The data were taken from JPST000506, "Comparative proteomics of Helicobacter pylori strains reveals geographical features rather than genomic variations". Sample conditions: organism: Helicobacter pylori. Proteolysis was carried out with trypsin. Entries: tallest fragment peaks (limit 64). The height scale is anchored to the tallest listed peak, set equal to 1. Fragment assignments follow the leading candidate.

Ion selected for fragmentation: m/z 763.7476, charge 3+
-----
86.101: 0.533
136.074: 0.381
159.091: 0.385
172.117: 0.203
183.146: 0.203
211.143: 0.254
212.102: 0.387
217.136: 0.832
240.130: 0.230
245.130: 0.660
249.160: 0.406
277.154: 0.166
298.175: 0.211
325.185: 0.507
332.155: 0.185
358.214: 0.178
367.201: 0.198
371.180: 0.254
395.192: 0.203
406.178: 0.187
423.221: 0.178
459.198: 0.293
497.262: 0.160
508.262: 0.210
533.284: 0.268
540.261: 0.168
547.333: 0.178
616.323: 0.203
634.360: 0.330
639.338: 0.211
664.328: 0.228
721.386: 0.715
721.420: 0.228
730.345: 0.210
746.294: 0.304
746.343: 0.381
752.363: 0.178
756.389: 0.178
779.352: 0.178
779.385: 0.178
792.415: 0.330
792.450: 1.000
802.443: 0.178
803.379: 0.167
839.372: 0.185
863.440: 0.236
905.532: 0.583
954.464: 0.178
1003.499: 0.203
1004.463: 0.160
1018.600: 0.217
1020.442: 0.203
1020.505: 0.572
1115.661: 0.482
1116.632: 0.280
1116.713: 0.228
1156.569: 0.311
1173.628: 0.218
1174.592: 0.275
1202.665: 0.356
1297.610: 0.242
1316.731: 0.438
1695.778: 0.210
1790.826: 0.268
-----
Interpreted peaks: a2 (217.136) | b2 (245.130) | internal SPL (298.175) | internal NPL (325.185) | b3 (358.214) | y7 (721.420) | b7-NH3 (746.343) | y8 (792.450) | y9 (905.532) | y10 (1018.600) | y11 (1115.661) | b11-H2O (1156.569) | b11 (1174.592) | y13 (1316.731)
What it could be:
1. MILSGFNPLNSPLIASSSLSLK 90%
Monoisotopic mass: 2288.2450 Da
Error: -10.5 ppm
Cleavages seen: 8 of 21
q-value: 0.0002
Order taken from the database: M1-I2, S4-L9, N10-S11, S16-K22